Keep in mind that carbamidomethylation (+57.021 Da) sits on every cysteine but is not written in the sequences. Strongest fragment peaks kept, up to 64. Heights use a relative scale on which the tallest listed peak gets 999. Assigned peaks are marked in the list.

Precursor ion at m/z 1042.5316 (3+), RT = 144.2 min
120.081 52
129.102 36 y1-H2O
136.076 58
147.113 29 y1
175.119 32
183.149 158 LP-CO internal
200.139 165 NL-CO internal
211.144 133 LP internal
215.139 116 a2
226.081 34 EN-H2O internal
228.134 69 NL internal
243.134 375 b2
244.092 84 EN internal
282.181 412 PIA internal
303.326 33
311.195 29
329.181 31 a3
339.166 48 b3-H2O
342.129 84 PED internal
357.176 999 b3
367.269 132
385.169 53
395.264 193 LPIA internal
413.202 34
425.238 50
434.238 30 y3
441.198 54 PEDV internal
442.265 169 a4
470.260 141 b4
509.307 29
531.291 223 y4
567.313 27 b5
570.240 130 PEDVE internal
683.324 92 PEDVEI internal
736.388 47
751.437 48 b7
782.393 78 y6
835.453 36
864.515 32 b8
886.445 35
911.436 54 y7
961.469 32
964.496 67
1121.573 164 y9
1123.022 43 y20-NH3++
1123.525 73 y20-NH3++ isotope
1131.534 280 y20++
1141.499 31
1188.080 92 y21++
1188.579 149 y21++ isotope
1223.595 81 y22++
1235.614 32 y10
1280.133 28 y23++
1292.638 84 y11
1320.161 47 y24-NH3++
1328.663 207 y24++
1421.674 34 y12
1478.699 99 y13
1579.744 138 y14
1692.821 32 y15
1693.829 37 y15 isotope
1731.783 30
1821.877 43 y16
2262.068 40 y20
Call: VE(me)NLPIALPEDVEITGEGNPLENHPTWK (prob. 90%)
Calculated monoisotopic mass: 3124.5717 Da | Precursor mass error: +0.4 ppm | Share of listed intensity explained: 88% | Cleavages seen: 20 of 27

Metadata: Conditions of this sample: organism: microbial mat metagenome (Epsilon- and Gammaproteobacteria); material: filamentous microbial biofilm; setting: shallow-water marine gas vent, about 3 m depth; extract: total protein, Laemmli buffer and urea, in-gel trypsin digest; method: label-free nanoLC-MS/MS, C18, Q Exactive HF, data-dependent acquisition. The protease here was trypsin.